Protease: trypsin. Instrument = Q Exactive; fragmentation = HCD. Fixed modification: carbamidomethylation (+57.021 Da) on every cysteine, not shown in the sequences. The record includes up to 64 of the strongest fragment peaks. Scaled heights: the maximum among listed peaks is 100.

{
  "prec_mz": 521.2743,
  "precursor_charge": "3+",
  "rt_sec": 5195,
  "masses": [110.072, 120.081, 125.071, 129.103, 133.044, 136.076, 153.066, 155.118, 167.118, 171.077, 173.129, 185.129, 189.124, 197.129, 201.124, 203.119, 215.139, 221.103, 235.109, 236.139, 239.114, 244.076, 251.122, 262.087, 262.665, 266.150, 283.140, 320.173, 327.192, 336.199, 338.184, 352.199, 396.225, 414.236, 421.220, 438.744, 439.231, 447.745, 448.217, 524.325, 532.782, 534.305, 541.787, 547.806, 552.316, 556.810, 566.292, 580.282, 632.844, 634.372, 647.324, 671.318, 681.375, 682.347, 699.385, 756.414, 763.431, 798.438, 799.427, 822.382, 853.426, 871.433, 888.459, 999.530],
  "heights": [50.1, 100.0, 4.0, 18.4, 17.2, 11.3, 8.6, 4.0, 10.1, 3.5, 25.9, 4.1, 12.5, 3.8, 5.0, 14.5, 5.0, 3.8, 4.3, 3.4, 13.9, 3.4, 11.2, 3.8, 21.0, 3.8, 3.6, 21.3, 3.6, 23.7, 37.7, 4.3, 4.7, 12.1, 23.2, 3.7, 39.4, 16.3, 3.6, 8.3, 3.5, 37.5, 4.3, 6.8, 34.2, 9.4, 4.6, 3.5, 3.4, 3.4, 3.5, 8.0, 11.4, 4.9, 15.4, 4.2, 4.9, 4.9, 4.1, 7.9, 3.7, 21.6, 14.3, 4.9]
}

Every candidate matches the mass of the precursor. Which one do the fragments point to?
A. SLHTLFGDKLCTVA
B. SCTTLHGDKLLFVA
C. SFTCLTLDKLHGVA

Selected: A, SLHTLFGDKLCTVA. Matched b and y ions stand at 10 for A, 1 for B and 2 for C.

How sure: 99%
Peaks accounted for: 110.072: imm(H); 120.081: imm(F); 133.044: imm(C(cam)); 173.129: a2; 189.124: y2; 197.129: TL-H2O internal; 201.124: b2; 215.139: TL internal; 221.103: HT-H2O internal; 239.114: HT internal; 244.076: CT-H2O internal; 262.087: CT internal; 320.173: b3-H2O; 338.184: b3; 352.199: LHT internal; 414.236: GDKL internal; 421.220: b4-H2O; 439.231: b4; 448.217: FGDK internal; 524.325: a5; 534.305: b5-H2O; 547.806: b10-H2O^2; 552.316: b5; 556.810: b10^2; 681.375: b6-H2O; 699.385: b6; 756.414: b7; 853.426: b8-H2O; 871.433: b8; 999.530: b9